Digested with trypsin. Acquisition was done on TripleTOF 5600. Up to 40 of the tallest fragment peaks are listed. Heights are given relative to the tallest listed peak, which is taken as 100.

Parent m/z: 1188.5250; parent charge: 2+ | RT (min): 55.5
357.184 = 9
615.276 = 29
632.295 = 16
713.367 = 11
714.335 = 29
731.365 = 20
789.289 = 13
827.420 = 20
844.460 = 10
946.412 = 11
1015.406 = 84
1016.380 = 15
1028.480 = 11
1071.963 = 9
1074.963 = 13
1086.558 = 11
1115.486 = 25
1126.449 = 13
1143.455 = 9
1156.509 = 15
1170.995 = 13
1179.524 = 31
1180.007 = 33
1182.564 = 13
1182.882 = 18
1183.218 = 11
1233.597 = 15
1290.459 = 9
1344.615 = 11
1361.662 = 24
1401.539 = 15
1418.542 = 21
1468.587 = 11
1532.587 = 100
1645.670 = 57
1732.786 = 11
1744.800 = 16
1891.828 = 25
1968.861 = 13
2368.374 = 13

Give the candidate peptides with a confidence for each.
NLEGAFVLNQM[Oxidation]QPEHDESSSQ
Est. probability: 0.99

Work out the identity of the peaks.
1532.587 (y13), 1015.406 (y9), 1645.670 (y14), 1180.007 (prec-NH3^2), 1179.524 (prec-H2O^2), 714.335 (b7-NH3), 615.276 (b6-NH3), 1115.486 (b20^2), 1891.828 (y16), 1361.662 (b12), 1418.542 (y12), 731.365 (b7), 827.420 (b8-NH3), 632.295 (b6), 1233.597 (b11), 1401.539 (y12-NH3), 1968.861 (b17), 789.289 (y7), 1074.963 (y19^2), 1126.449 (y10-NH3), 1086.558 (b10), 1344.615 (b12-NH3), 1468.587 (y13-CH4SO), 713.367 (b7-H2O), 946.412 (y16^2), 844.460 (b8), 1071.963 (b19^2), 1143.455 (y10), 357.184 (b3)

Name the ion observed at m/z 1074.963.
The peak at m/z 1074.963 belongs to y19^2, i.e. the last 19 residues (EGAFVLNQMQPEHDESSSQ), charge 2+.

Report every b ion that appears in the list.
b3, b6, b7, b8, b10, b11, b12, b17, b19 and b20.

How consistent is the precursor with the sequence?
A theoretical m/z of 1188.5241 puts the error at +0.8 ppm.